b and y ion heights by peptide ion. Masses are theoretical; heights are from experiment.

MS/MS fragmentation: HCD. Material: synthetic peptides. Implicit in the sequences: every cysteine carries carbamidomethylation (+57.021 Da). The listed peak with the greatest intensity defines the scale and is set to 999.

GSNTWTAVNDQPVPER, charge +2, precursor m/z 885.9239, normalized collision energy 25
[175.119,43] "y1",[360.151,130] "b4",[401.214,912] "y3",[500.283,22] "y4",[546.231,43] "b5",[597.336,478] "y5"
[647.278,22] "b6",[706.352,130] "y12 2+",[718.315,43] "b7",[725.394,217] "y6",[817.384,109] "b8",[840.421,174] "y7"
[954.464,586] "y8",[1046.454,109] "b10",[1053.532,369] "y9",[1124.569,586] "y10",[1174.512,65] "b11",[1225.617,999] "y11"
[1370.634,239] "b13",[1411.696,348] "y12"

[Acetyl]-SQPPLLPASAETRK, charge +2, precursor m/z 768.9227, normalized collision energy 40
[147.113,20] "y1",[258.108,60] "b2",[303.214,20] "y2",[355.161,90] "b3",[404.262,210] "y3",[430.235,80] "y8 2+"
[452.214,20] "b4",[486.777,30] "y9 2+",[533.304,20] "y4",[591.846,20] "y11 2+",[604.341,30] "y5",[640.372,100] "y12 2+"
[691.373,70] "y6",[762.410,70] "y7",[859.463,999] "y8",[972.547,150] "y9",[1085.631,90] "y10",[1182.684,290] "y11"
[1279.737,140] "y12"

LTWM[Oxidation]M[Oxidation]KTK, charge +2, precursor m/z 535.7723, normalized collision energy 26
[147.113,130] "y1",[215.139,360] "b2",[248.160,120] "y2",[376.255,40] "y3",[401.218,30] "b3",[428.706,999] "y6 2+"
[462.720,30] "b7 2+",[479.230,909] "y7 2+",[523.291,90] "y4",[548.254,30] "b4",[670.326,190] "y5",[695.289,20] "b5"
[823.384,80] "b6",[856.406,619] "y6",[924.432,70] "b7",[957.453,120] "y7"

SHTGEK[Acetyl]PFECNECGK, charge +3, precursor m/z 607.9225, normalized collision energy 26
[147.113,20] "y1",[204.134,70] "y2",[225.098,100] "b2",[326.146,50] "b3",[341.661,350] "b6 2+",[364.165,90] "y3"
[383.167,10] "b4",[384.144,70] "y6 2+",[390.188,170] "b7 2+",[448.665,40] "y7 2+",[463.722,120] "b8 2+",[493.208,70] "y4"
[512.210,110] "b5",[528.243,60] "b9 2+",[570.726,699] "y9 2+",[607.250,80] "y5",[655.779,40] "y10 2+",[682.315,999] "b6"
[729.801,20] "b12 2+",[767.281,569] "y6",[779.368,20] "b7",[896.324,549] "y7",[926.437,110] "b8",[1043.392,180] "y8"
[1055.479,60] "b9",[1140.445,320] "y9"

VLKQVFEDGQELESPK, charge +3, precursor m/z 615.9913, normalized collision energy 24
[147.113,50] "y1",[213.160,330] "b2",[244.166,320] "y2",[287.166,20] "y5 2+",[331.198,579] "y3",[341.255,50] "b3"
[351.687,20] "y6 2+",[358.229,80] "b6 2+",[415.716,100] "y7 2+",[422.750,190] "b7 2+",[444.227,80] "y8 2+",[460.240,360] "y4"
[469.313,140] "b4",[480.263,260] "b8 2+",[501.741,100] "y9 2+",[508.774,90] "b9 2+",[566.262,90] "y10 2+",[568.382,549] "b5"
[572.803,180] "b10 2+",[573.324,749] "y5",[637.325,230] "b11 2+",[639.796,270] "y11 2+",[689.330,20] "y12 2+",[693.867,50] "b12 2+"
[702.367,999] "y6",[715.450,260] "b6",[753.360,50] "y13 2+",[758.388,90] "b13 2+",[801.904,40] "b14 2+",[817.407,979] "y14 2+"
[830.425,220] "y7",[844.493,190] "b7",[873.949,320] "y15 2+",[887.447,340] "y8",[959.520,120] "b8",[1002.474,490] "y9"
[1016.541,60] "b9",[1131.516,220] "y10",[1144.600,50] "b10",[1273.642,30] "b11",[1278.585,40] "y11"

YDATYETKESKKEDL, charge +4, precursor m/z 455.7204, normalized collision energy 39
[132.102,639] "y1",[247.129,340] "y2",[279.098,999] "b2",[350.135,250] "b3",[360.200,220] "y6 2+",[451.182,110] "b4"
[457.233,50] "y11 3+",[488.769,280] "y8 2+",[504.266,759] "y4",[539.293,649] "y9 2+",[603.814,290] "y10 2+",[632.361,200] "y5"
[685.346,420] "y11 2+",[719.393,470] "y6",[735.870,120] "y12 2+",[848.436,460] "y7",[976.531,210] "y8",[1077.579,200] "y9"
[1206.621,90] "y10"

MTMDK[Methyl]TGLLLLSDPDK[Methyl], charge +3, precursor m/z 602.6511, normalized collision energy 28
[161.128,90] "y1",[233.095,100] "b2",[276.155,20] "y2",[344.679,40] "y6 2+",[373.208,999] "y3",[401.221,10] "y7 2+"
[446.717,60] "b8 2+",[488.235,110] "y4",[503.259,80] "b9 2+",[559.801,40] "b10 2+",[575.267,719] "y5",[621.273,30] "b5"
[664.395,30] "y12 2+",[688.351,799] "y6",[721.909,50] "y13 2+",[779.343,100] "b7",[787.429,290] "y14 2+",[801.435,390] "y7"
[837.953,250] "y15 2+",[892.427,500] "b8",[914.519,50] "y8",[1005.511,569] "b9",[1118.595,210] "b10",[1185.672,10] "y11"

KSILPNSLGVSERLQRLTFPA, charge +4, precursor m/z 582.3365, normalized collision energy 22
[187.108,70] "y2",[327.203,20] "b6 2+",[370.719,110] "b7 2+",[427.261,20] "b8 2+",[442.302,80] "b4",[455.771,30] "b9 2+"
[491.944,20] "y13 3+",[505.306,20] "b10 2+",[529.639,30] "y14 3+",[539.355,10] "b5",[548.822,20] "b11 2+",[558.649,10] "y15 3+"
[615.851,80] "y10 2+",[629.015,60] "y17 3+",[653.398,60] "b6",[659.367,310] "y11 2+",[665.057,20] "b18 3+",[708.902,140] "y12 2+"
[714.079,200] "b19 3+",[737.412,999] "y13 2+",[740.430,170] "b7",[793.954,110] "y14 2+",[837.470,80] "y15 2+",[853.514,20] "b8"
[894.492,20] "y16 2+",[910.536,40] "b9"

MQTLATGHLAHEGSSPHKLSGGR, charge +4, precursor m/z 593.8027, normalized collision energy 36
[175.119,120] "y1",[260.106,749] "b2",[289.162,130] "y3",[309.190,70] "y6 2+",[361.154,210] "b3",[376.194,500] "y4"
[377.720,180] "y7 2+",[426.246,330] "y8 2+",[474.238,70] "b4",[489.278,999] "y5",[541.789,360] "y11 2+",[557.289,280] "y16 3+"
[576.296,210] "y17 3+",[606.310,260] "y12 2+",[609.978,480] "y18 3+",[617.373,729] "y6",[633.658,500] "y19 3+",[671.352,240] "y20 3+"
[674.839,619] "y13 2+",[703.344,90] "b7",[705.035,280] "y21 3+",[710.358,679] "y14 2+",[754.432,240] "y7",[766.900,440] "y15 2+"
[835.430,200] "y16 2+",[851.485,410] "y8",[863.940,370] "y17 2+",[914.464,300] "y18 2+",[938.517,150] "y9",[949.983,310] "y19 2+"
[1025.549,90] "y10",[1082.570,400] "y11",[1211.613,340] "y12",[1348.672,110] "y13",[1419.709,100] "y14"

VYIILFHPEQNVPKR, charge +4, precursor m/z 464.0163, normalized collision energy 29
[175.119,80] "y1",[200.637,40] "y3 2+",[263.139,300] "b2",[323.182,10] "y8 3+",[368.868,70] "y9 3+",[371.222,10] "y6 2+"
[376.223,40] "b3",[400.267,290] "y3",[417.891,60] "y10 3+",[455.586,140] "y11 3+",[484.270,370] "y8 2+",[493.281,230] "y12 3+"
[499.335,30] "y4",[530.975,110] "y13 3+",[552.799,400] "y9 2+",[585.330,20] "y14 3+",[613.378,50] "y5",[626.333,270] "y10 2+"
[682.875,999] "y11 2+",[739.417,879] "y12 2+",[741.437,60] "y6",[795.959,70] "y13 2+",[870.479,30] "y7",[967.532,549] "y8"
[1104.591,30] "y9"

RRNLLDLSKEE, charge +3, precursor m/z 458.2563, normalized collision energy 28
[148.060,440] "y1",[157.108,10] "b2 2+",[214.130,20] "b3 2+",[277.103,50] "y2",[327.214,30] "b5 2+",[384.727,699] "b6 2+"
[405.198,30] "y3",[441.269,140] "b7 2+",[484.785,390] "b8 2+",[492.230,40] "y4",[540.336,50] "b4",[548.833,999] "b9 2+"
[605.314,130] "y5",[613.354,370] "b10 2+",[720.341,50] "y6",[768.448,30] "b6"